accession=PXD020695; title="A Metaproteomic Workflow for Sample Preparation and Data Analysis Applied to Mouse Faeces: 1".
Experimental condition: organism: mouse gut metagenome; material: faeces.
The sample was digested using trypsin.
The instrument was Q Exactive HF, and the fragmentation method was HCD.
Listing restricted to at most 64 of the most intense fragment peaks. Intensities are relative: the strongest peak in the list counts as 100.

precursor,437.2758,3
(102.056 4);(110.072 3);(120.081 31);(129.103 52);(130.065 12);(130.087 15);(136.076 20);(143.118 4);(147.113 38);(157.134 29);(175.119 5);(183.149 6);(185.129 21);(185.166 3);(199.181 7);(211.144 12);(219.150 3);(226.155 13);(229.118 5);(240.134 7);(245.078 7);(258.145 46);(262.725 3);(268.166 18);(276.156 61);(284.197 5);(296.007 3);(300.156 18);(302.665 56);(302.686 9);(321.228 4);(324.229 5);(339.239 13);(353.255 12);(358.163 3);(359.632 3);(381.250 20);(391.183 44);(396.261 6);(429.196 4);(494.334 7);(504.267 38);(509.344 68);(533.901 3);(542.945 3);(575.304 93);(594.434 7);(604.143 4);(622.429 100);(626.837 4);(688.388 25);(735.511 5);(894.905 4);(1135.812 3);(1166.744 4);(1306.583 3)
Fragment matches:
622.429  b6+
575.304  y5+
509.344  b5+
276.156  y2+
129.103  y1-H2O+
258.145  y2-H2O+
391.183  y3+
147.113  y1+
504.267  y4+
157.134  int(IA-CO)
688.388  y6+
185.129  int(IA)
381.250  int(PLGL)
268.166  int(PLG)
300.156  int(ALD)
130.087  y1-NH3+
226.155  b2+
339.239  b3+
211.144  int(PL)
494.334  int(PLGLL)
594.434  a6+
245.078  int(DE)
183.149  int(PL-CO)
396.261  b4+
229.118  int(LD)
735.511  b7+
284.197  int(LGL)
429.196  int(ALDE)
102.056  imm(E)
321.228  b3-H2O+
358.163  int(LDE)
Interpretation: KPLGLLIALDEK - 0.99
Molecular formula: C61H108N14O17 | Mass error: +3.0 ppm | Matched intensity: 78% | Neutral mass: 1308.806 Da | Residues whose order the peaks leave open: K1-P2